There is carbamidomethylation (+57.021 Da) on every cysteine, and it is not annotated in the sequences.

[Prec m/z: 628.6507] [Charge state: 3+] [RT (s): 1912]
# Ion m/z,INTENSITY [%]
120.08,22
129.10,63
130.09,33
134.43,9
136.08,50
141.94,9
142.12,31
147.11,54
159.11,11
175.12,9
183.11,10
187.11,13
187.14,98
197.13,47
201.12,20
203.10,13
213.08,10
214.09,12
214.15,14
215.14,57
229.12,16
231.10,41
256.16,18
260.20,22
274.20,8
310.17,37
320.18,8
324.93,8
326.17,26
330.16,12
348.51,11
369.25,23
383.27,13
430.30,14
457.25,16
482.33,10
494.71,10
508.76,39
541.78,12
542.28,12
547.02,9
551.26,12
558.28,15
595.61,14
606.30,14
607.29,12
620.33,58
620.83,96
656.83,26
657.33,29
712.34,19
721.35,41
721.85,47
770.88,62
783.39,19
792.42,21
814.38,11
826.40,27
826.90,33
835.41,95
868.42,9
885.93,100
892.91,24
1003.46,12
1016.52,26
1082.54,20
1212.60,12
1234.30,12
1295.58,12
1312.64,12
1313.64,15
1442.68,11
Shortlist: {"ITEVETEGDRPVTFYK": "very high, 99%"}
Mods: none
Error: -0.5 ppm
Backbone bonds with an ion: 11 of 15
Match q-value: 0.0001
Annotation:
F immonium	120.08
y1-H2O+	129.10
y1-NH3+	130.09
Y immonium	136.08
y1+	147.11
internal-VT-H2O	183.11
a2+	187.14
b2-H2O+	197.13
internal-VT	201.12
internal-TE-CO	203.10
internal-TE-H2O	213.08
b2+	215.14
internal-EV	229.12
internal-TE	231.10
y2+	310.17
y5-H2O++	320.18
b3-H2O+	326.17
internal-TEV	330.16
y3+	457.25
y9++	541.78
y4+	558.28
y10++	606.30
y11++	656.83
y11++ isotope	657.33
y12-H2O++	712.34
y12++	721.35
y12++ isotope	721.85
y13++	770.88
y14-H2O++	826.40
y14-NH3++	826.90
y14++	835.41
y15++	885.93
y9+	1082.54
y11+	1312.64
y11+ isotope	1313.64

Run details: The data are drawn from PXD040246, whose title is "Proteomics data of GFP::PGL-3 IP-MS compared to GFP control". The sample was prepared from Caenorhabditis elegans. The digesting enzyme was trypsin. Fragmentation by HCD; spectra measured on Orbitrap Exploris 480.